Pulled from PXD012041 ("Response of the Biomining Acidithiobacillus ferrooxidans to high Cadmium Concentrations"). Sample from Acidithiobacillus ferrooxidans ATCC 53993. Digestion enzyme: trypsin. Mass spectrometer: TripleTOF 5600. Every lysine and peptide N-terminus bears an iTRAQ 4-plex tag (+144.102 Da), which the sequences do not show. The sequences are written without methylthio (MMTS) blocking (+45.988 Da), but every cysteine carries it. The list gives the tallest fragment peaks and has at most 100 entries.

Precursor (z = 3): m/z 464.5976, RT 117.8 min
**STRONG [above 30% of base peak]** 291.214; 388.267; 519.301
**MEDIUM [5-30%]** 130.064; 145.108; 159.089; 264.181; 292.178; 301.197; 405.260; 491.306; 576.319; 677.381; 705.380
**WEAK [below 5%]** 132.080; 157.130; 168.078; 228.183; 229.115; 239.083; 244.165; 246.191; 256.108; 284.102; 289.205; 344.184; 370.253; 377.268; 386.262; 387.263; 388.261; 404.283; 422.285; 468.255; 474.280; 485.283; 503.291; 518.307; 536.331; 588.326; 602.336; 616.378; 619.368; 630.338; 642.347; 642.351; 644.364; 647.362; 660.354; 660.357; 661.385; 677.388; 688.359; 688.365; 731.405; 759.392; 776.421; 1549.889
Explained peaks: 145.108: tag ion; 159.089: Imm-W; 264.181: a1; 291.214: y1; 292.178: b1; 370.253: y2-H2O; 377.268: a2; 388.267: y2; 405.260: b2; 485.283: y3-H2O; 491.306: a3; 503.291: y3; 519.301: b3; 616.378: y4; 677.388: a4; 688.359: b4-NH3; 705.380: b4; 759.392: b5-NH3; 776.421: b5
Assignment: FLNWAIDPK
ID confidence: 65%
Could also be: FLNWALDPK, 30%
The I/L forms fit the peaks equally well.
Observed mass: 1390.771 Da